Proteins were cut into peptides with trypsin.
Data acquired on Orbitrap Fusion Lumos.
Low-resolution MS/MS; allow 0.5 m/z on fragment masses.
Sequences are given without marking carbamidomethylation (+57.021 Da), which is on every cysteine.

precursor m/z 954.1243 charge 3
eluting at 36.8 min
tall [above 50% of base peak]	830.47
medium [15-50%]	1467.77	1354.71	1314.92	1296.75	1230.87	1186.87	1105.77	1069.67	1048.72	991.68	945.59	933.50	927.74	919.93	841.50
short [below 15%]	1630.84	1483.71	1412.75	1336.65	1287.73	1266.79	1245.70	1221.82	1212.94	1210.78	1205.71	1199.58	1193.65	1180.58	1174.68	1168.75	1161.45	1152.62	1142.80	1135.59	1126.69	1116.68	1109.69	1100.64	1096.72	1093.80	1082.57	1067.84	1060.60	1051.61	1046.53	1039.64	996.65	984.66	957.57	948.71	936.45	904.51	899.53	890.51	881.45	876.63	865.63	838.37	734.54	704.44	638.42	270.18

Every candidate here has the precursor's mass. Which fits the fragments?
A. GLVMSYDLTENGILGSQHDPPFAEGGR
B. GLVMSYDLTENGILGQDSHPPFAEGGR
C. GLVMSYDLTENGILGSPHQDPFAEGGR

Answer A: GLVMSYDLTENGILGSQHDPPFAEGGR.

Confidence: secure
What each peak is: 830.47 -> y8, 945.59 -> y9, 1082.57 -> y10, 1354.71 -> y13, 1467.77 -> y14, 734.54 -> y14(2+), 876.63 -> y17(2+), 991.68 -> y19(2+), 1105.77 -> y21(2+), 1230.87 -> y23(2+), 270.18 -> b3, 1109.69 -> b10, 1186.87 -> b22(2+), 1096.72 -> y21-18(2+), 1205.71 -> b11-18, 1336.65 -> y13-18 or y25-18(2+)